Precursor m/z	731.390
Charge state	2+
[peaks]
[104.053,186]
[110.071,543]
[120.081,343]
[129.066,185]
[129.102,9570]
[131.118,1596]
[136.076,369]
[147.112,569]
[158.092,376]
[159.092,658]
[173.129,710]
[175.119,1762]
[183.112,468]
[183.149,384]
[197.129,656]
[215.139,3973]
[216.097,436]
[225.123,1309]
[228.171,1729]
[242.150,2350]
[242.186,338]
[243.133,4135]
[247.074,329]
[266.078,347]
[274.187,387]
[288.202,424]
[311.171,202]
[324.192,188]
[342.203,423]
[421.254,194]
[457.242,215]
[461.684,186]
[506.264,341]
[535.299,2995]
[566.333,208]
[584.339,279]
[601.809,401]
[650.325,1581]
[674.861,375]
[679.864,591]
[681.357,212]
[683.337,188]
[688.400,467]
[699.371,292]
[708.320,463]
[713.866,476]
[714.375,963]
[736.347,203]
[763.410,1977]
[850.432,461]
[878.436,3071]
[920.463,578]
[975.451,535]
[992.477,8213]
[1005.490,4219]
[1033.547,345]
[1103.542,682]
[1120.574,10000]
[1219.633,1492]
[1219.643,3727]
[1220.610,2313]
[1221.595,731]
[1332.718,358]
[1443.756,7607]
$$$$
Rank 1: EIVKNDIDNFVR, probability 0.99
Formula: C64H104N18O21
Monoisotopic mass: 1460.7623 Da
Bonds covered: 11 of 11
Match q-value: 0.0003
Taxon: Nematostella vectensis
Measured neutral mass: 1460.765 Da
Assignments:
- immonium F, 120.081
- y1-NH3, 158.092
- y1, 175.119
- a2, 215.139
- b2-H2O, 225.123
- internal VK, 228.171
- b2, 243.133
- y2, 274.187
- b3-H2O, 324.192
- b3, 342.203
- y3, 421.254
- internal VKND, 457.242
- y4, 535.299
- b5-H2O, 566.333
- b5, 584.339
- y10-NH3^2, 601.809
- y5, 650.325
- b6-H2O, 681.357
- b6, 699.371
- y6, 763.410
- y7, 878.436
- y8-NH3, 975.451
- y8, 992.477
- y9-NH3, 1103.542
- y9, 1120.574
- y10, 1219.643
- y11, 1332.718

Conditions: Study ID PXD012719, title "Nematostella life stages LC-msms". Organism: Nematostella vectensis. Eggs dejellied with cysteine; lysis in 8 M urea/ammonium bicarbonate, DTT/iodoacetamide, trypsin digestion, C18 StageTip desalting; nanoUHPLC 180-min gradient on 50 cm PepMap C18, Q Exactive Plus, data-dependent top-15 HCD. enzyme=trypsin. Peaks come from MaxQuant's processed lists, in which most multiply charged fragments are given as 1+.